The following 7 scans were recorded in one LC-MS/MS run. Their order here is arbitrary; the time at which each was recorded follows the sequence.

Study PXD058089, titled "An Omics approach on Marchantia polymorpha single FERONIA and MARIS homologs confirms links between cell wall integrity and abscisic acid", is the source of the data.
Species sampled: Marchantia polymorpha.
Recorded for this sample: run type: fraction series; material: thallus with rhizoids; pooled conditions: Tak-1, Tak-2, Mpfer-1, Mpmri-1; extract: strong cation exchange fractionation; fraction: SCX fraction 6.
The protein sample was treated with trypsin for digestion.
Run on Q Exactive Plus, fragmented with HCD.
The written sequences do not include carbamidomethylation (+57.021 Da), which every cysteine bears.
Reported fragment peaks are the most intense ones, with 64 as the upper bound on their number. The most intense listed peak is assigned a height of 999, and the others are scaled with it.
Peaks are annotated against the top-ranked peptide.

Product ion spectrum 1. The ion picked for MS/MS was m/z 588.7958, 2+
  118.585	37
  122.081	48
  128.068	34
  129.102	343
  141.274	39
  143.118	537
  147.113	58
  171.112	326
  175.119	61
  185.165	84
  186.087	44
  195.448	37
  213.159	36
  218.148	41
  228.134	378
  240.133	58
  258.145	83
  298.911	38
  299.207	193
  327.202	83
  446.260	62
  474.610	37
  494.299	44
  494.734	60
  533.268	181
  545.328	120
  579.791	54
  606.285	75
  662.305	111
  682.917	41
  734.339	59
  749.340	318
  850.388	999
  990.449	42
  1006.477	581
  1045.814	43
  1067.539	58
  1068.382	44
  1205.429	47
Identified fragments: 850.388 [y8], 1006.477 [y10], 143.118 [a2], 228.134 [b3], 171.112 [b2], 749.340 [y7], 299.207 [a4], 533.268 [y5], 662.305 [y6], 327.202 [b4], 258.145 [int GVT], 175.119 [y1], 494.734 [y10-H2O++], 240.133 [int GVT-H2O], 579.791 [p-H2O++]
Top candidate: AVGVTSEGETAR - secure
Elution time: 24.9 minutes

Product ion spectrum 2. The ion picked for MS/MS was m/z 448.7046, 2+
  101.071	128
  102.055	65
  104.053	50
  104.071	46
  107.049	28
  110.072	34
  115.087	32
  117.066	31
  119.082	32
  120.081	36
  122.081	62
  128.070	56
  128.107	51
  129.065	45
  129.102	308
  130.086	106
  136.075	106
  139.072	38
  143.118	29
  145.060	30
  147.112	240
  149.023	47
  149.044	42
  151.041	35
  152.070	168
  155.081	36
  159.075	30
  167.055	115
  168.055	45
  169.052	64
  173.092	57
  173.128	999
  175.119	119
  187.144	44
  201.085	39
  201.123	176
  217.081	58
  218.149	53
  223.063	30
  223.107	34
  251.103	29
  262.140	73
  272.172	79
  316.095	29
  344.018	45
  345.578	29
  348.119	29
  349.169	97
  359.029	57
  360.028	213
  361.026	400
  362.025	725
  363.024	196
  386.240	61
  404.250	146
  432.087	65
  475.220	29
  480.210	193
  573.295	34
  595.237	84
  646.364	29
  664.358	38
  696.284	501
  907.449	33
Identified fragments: 173.128 [a2], 696.284 [y6], 129.102 [y1-H2O], 147.112 [y1], 480.210 [y4], 201.123 [b2], 130.086 [y1-NH3], 349.169 [y3], 595.237 [y5], 262.140 [y2], 104.053 [immonium M], 348.119 [int TDM]
Top candidate: TVTDMSDK - secure
Elution time: 15.0 minutes

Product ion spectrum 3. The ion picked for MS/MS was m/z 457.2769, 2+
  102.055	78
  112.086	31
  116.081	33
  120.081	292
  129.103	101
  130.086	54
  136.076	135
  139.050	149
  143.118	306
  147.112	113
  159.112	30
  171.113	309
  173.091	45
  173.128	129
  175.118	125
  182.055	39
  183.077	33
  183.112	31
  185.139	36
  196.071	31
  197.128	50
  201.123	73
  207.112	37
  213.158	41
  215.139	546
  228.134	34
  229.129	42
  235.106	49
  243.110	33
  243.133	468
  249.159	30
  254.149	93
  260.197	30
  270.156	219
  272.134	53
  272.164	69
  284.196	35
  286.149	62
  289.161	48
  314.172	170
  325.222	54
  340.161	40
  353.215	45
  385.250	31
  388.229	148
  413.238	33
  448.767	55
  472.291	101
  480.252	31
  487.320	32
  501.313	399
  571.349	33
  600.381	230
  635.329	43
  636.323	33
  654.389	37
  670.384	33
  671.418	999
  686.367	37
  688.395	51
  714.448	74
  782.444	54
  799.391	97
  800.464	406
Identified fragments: 671.418 [y6], 215.139 [a2], 243.133 [b2], 800.464 [y7], 501.313 [y4], 171.113 [int AV], 143.118 [int AV-CO], 600.381 [y5], 314.172 [b3], 388.229 [y3], 175.118 [y1], 102.055 [immonium E], 448.767 [p-NH3++], 782.444 [y7-H2O], 272.134 [y2-NH3], 289.161 [y2], 213.158 [int VL], 654.389 [y6-NH3], 284.196 [int AVL], 413.238 [b4], 112.086 [immonium R-NH3]
Top candidate: IEAVLVNR - secure
Elution time: 46.3 minutes

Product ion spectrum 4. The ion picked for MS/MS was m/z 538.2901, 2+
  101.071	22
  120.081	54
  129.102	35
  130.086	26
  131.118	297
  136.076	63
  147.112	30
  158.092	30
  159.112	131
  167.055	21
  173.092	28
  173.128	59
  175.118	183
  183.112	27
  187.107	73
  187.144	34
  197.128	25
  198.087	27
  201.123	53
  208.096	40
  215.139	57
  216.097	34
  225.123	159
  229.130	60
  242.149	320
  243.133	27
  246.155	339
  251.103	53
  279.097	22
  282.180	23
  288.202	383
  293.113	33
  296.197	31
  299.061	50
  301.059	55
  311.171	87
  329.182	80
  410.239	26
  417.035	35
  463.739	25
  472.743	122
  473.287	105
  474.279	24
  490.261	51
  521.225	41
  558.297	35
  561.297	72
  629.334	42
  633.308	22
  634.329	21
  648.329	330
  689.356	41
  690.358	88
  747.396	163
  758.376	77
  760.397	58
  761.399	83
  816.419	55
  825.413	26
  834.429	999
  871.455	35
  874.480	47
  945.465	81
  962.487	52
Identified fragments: 834.429 [y8], 288.202 [y2], 648.329 [y6], 242.149 [b2], 175.118 [y1], 747.396 [y7], 225.123 [b2-NH3], 159.112 [int SV-CO], 472.743 [y9-H2O++], 311.171 [b3-H2O], 945.465 [y9-NH3], 329.182 [b3], 187.107 [int SV], 561.297 [y5], 816.419 [y8-H2O], 962.487 [y9], 490.261 [y4], 216.097 [int QS], 158.092 [y1-NH3], 198.087 [int QS-H2O], 410.239 [b4-H2O], 101.071 [immonium Q]
Top candidate: IQSVSASDLR - secure
Elution time: 42.7 minutes

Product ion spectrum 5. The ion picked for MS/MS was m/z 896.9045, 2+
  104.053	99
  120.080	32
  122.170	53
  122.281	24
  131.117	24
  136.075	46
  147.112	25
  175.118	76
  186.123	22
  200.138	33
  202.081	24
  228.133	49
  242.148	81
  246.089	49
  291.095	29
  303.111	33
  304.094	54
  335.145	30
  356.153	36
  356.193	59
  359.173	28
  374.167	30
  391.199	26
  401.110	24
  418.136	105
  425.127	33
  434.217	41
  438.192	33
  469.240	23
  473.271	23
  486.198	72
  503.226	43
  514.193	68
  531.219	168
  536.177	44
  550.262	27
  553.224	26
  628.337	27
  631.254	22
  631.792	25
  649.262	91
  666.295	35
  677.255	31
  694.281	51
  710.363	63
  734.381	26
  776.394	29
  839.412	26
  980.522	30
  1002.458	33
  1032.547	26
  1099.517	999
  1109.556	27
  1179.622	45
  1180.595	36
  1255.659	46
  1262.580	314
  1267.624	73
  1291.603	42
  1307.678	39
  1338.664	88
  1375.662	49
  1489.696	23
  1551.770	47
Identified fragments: 1099.517 [y8], 1262.580 [y9], 531.219 [b5], 418.136 [b4], 104.053 [immonium M], 175.118 [y1], 514.193 [b5-NH3], 710.363 [y5], 304.094 [b3], 694.281 [b6], 246.089 [int MN], 228.133 [int NL], 1375.662 [y10], 136.075 [immonium Y], 503.226 [a5], 434.217 [y3], 200.138 [int NL-CO], 1002.458 [y7], 303.111 [int GMN], 677.255 [b6-NH3], 335.145 [y2], 359.173 [int MNL], 550.262 [y8++], 553.224 [int YPYE], 631.792 [y9++], 401.110 [b4-NH3], 1489.696 [y11]
Top candidate: DGMNLYPYEYIVCR - secure
Looks chimeric with: NSATIQFQTLDVTLDK/2 at m/z 897.47, with 147.112 [y1], 202.081 [b2], 374.167 [b4], 1032.547 [y9], 1179.622 [y10], 1307.678 [y11]
Elution time: 88.8 minutes

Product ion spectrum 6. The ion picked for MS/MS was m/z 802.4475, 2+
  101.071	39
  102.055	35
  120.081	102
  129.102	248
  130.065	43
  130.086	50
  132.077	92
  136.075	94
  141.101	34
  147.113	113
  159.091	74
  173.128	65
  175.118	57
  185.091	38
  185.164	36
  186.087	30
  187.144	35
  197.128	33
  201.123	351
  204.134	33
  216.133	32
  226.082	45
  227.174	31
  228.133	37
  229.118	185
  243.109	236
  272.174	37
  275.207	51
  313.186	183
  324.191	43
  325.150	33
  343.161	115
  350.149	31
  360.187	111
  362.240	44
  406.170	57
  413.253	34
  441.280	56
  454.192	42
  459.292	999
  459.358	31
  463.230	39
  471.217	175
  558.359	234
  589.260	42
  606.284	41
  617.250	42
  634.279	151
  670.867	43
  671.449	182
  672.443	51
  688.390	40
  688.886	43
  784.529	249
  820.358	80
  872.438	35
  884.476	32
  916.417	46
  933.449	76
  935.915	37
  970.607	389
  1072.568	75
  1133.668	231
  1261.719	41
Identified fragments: 459.292 [y4], 970.607 [y8], 201.123 [a2], 784.529 [y7], 129.102 [y1-H2O], 243.109 [int NQ], 558.359 [y5], 1133.668 [y9], 229.118 [b2], 313.186 [int PSK], 671.449 [y6], 471.217 [b4], 634.279 [b5], 343.161 [b3], 147.113 [y1], 136.075 [immonium Y], 820.358 [b6], 933.449 [b7], 159.091 [immonium W], 406.170 [int NQY], 441.280 [y4-H2O], 275.207 [y2], 130.086 [y1-NH3], 916.417 [b7-NH3], 362.240 [y3], 688.886 [y11++ M+1], 454.192 [b4-NH3], 617.250 [b5-NH3], 1261.719 [y10], 606.284 [a5], 688.390 [y11++], 101.071 [immonium Q], 463.230 [int YWI], 185.091 [int PS], 228.133 [int LN], 413.253 [int WII], 197.128 [int VP], 325.150 [b3-H2O], 216.133 [int SK], 227.174 [int II], 350.149 [int YW]
Top candidate: DLNQYWIIVPSKK - secure
Elution time: 82.3 minutes

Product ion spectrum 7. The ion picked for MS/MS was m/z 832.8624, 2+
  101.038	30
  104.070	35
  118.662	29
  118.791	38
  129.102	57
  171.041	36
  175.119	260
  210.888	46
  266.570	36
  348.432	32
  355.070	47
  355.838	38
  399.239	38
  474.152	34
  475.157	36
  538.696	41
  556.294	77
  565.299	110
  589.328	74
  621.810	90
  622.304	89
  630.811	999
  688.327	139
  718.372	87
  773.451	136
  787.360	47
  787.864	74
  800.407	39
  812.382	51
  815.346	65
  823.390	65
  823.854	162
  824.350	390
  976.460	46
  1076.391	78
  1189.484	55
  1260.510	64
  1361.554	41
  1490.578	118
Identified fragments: 630.811 [y10++], 824.350 [p-NH3++], 175.119 [y1], 823.854 [p-H2O++], 688.327 [y11++], 1490.578 [b12], 621.810 [y10-H2O++], 622.304 [y10-NH3++], 718.372 [y6], 1076.391 [b8], 589.328 [y5], 1260.510 [b10], 1189.484 [b9], 976.460 [y8], 538.696 [b8++], 1361.554 [b11]
Top candidate: CEDQREEELATER - secure
Elution time: 31.5 minutes